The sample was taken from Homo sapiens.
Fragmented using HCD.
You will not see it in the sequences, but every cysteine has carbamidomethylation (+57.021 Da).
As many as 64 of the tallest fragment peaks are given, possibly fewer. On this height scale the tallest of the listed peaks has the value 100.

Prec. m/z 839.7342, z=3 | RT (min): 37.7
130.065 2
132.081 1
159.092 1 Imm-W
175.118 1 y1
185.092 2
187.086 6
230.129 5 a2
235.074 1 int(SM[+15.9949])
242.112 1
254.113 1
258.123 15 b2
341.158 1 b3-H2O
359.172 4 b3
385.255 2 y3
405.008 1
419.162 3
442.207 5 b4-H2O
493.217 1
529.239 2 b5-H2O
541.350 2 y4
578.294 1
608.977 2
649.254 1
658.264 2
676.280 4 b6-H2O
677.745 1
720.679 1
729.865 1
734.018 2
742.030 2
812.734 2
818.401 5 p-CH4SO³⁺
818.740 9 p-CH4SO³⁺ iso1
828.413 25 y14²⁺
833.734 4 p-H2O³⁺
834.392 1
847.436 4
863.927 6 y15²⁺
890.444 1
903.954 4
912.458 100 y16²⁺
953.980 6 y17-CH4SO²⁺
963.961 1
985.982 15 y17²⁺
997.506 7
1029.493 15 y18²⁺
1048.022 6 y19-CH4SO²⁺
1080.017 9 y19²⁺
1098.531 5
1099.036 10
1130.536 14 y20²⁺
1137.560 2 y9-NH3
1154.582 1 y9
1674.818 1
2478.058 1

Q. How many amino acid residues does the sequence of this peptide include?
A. Its length is 22 residues.

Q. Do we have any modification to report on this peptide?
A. Yes, it is modified: oxidation on M6.

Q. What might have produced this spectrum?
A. AWTTSM[+15.9949]PAPTTTTPEEEERPLR (near certain, 99%)

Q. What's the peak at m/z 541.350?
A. Ion y4 is the peak at m/z 541.350: the last 4 residues (RPLR), charge 1+.

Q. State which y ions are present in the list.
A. y1, y3, y4, y9, y14, y15, y16, y17, y18, y19 and y20.

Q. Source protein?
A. Soluble scavenger receptor cysteine-rich domain-containing protein SSC5D (SSC5D, A1L4H1), residues 1549 to 1570.

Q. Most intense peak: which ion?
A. It is y16²⁺ at m/z 912.458: the last 16 residues (PAPTTTTPEEEERPLR), charge 2+.